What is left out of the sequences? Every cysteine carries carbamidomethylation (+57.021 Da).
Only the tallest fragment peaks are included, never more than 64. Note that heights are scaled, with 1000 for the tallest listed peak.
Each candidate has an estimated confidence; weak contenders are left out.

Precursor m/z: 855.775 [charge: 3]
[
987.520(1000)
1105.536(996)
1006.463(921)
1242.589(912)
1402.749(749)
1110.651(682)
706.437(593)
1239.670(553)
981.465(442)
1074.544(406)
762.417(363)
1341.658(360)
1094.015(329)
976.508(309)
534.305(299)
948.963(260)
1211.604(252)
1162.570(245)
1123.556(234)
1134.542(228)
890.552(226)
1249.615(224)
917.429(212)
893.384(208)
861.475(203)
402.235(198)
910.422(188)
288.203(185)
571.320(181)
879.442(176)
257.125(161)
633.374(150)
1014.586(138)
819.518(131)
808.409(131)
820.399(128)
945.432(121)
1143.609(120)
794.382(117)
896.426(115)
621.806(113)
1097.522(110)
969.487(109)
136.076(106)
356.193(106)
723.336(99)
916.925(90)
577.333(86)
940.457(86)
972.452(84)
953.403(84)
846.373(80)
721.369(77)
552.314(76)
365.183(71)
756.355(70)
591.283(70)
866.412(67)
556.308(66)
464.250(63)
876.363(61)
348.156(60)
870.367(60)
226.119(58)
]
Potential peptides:
1) AGQVVTIWAAGAGATHSPPTDLVW[+31.9898]K, 40%
2) none of these, 60%
Measured neutral mass: 2564.303 Da
Peak annotations: {"b3": 257.125, "y2-NH3": 348.156, "b4": 356.193, "y2": 365.183, "y3": 464.250, "b6": 556.308, "y4": 577.333, "y16++": 820.399, "y18-NH3++": 940.457, "y18++": 948.963, "y8": 987.520, "y9": 1074.544, "y10": 1211.604}

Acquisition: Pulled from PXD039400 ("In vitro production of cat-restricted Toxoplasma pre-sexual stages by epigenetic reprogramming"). The study covers Homo sapiens and Toxoplasma gondii RH. Sample conditions: strain: RH AP2XII-1 mAID / AP2XI-2 mAID; material: infected human foreskin fibroblast cells; genotype: AP2XII-1 and AP2XI-2 conditional double knockdown (auxin-inducible degron); treatment: indole-3-acetic acid (AP2 depletion); time: 48 h; medium: DMEM with 10% fetal bovine serum. Proteins were digested with trypsin. Instrument | Q Exactive HF.